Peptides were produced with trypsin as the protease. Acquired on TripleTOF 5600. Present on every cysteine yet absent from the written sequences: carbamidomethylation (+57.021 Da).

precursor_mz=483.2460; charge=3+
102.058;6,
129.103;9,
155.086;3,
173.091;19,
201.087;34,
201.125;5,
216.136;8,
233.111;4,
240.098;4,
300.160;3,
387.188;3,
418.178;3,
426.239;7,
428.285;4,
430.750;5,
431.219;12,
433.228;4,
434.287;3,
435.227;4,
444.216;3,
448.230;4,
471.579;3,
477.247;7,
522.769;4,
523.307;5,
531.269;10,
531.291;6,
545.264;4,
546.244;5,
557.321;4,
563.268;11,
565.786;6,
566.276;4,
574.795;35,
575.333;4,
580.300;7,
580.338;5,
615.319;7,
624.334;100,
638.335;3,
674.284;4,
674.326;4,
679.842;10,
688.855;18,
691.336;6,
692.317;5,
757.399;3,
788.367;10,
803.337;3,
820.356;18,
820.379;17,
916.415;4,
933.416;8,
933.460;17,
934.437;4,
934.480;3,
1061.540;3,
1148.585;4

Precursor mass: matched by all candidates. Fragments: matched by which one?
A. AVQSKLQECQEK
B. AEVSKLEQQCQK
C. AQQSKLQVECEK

Select B (AEVSKLEQQCQK).

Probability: 99%
Fragment ions:
m/z 129.103: y1-18
m/z 173.091: a2
m/z 201.087: b2
m/z 216.136: internal SK
m/z 300.160: b3
m/z 387.188: b4
m/z 418.178: y3-17
m/z 477.247: precursor-18(3+)
m/z 522.769: y8-17(2+)
m/z 531.269: y8(2+)
m/z 546.244: y4-17
m/z 563.268: y4
m/z 565.786: y9-18(2+)
m/z 566.276: y9-17(2+)
m/z 574.795: y9(2+)
m/z 615.319: y10-18(2+)
m/z 624.334: y10(2+)
m/z 674.284: y5-17
m/z 679.842: y11-18(2+)
m/z 688.855: y11(2+)
m/z 691.336: y5
m/z 757.399: b7
m/z 803.337: y6-17
m/z 820.356: y6
m/z 916.415: y7-17
m/z 933.460: y7
m/z 1061.540: y8
m/z 1148.585: y9